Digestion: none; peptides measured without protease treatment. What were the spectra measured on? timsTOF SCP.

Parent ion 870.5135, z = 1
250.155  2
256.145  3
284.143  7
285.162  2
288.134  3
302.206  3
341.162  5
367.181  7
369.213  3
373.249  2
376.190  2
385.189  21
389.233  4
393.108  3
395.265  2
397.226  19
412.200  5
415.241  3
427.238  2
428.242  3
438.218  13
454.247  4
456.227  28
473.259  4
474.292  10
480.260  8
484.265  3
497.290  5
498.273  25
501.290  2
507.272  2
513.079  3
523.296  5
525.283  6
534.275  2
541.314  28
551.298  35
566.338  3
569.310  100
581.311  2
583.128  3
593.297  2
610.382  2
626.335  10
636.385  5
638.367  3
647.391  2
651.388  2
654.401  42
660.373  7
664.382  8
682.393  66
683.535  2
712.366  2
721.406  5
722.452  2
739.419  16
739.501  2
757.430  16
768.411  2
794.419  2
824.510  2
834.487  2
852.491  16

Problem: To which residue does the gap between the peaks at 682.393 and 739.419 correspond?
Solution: They sit 57.026 apart, and that matches glycine (G) (residue mass 57.021).

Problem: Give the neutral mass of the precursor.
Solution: 869.506 Da = 1 × (m/z − 1.00728).

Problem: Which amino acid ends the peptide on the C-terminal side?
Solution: Leucine or isoleucine, symbol L/I.

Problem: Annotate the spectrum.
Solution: 302.206 y3, 373.249 y4, 474.292 y5, 660.373 y6, 757.430 y7, 397.226 b3, 498.273 b4, 569.310 b5, 682.393 b6, 739.419 b7, 480.260 b4-H2O, 551.298 b5-H2O, 664.382 b6-H2O, 721.406 b7-H2O, 541.314 a5, 654.401 a6, 852.491 p-H2O, 256.145 int(PW-CO), 284.143 int(PW), 288.134 int(WT), 367.181 int(PWT-H2O), 385.189 int(PWT), 456.227 int(PWTA), 626.335 int(PWTALG)

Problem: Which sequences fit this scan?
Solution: LPWTALGL (99%)

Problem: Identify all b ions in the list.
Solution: b3, b4, b5, b6 and b7.

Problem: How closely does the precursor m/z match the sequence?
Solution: From the calculated m/z, 870.5084, an error of +5.9 ppm follows.

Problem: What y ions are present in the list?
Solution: y3, y4, y5, y6 and y7.

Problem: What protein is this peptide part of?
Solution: von Willebrand factor A domain-containing protein 1 (VWA1, Q6PCB0), residues 2 to 9.